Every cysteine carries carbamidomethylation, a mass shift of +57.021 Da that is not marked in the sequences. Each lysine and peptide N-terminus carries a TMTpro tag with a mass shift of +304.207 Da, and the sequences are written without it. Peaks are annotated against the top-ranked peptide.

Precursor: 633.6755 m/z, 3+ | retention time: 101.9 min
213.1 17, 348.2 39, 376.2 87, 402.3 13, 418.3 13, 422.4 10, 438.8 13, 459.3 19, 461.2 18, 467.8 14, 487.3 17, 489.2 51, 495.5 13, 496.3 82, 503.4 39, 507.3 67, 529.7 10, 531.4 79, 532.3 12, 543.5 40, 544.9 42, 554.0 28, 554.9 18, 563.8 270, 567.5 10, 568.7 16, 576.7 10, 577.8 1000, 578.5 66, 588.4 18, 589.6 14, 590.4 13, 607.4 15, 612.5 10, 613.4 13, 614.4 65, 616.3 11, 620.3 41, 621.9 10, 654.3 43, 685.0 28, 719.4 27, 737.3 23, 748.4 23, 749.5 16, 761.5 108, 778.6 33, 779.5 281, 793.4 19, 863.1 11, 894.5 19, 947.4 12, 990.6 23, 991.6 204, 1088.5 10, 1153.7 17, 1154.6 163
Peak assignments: 531.4 (y4) | 503.4 (b6(2+)) | 554.0 (b7(2+) +T) | 685.0 (b9(2+) +YV) | 544.9 (b7-18(2+)) | 376.2 (a1) | 532.3 (y4 M+1)
Matches:
- VLACWATYVENLR, 90%
Modified residues: only the fixed ones | Molecular formula: C80[13C]7H136N20[15N]2O23S | Theoretical neutral mass: 1898.0045 Da | Precursor error: +0.1 ppm | Intensity explained: 9% | Backbone bonds with an ion: 3 of 12 | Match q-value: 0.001 | Protein: Nesprin-2 (SYNE2, Q8WXH0) | Protein positions: 584-596 | Precursor neutral mass: 1898.005 Da | Order not fixed by the main ion series: V1-A6, Y8-V9, E10-R13

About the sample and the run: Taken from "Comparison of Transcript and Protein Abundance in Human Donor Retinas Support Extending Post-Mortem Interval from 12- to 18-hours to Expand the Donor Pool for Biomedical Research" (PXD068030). Sampled organism(s): Homo sapiens. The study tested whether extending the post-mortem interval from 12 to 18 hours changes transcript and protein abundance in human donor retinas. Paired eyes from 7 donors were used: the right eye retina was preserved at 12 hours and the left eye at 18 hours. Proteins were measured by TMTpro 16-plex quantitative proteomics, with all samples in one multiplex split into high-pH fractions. Recorded for this sample: material: retina (macular punch inferior to fovea); mixed in multiplex: post-mortem interval 12 h and 18 h, 7 donors; fraction: high pH fraction 34% acetonitrile. Proteins were proteolysed with trypsin. Instrument and fragmentation method: Orbitrap Eclipse, CID. Fragment m/z values are accurate only to about 0.5.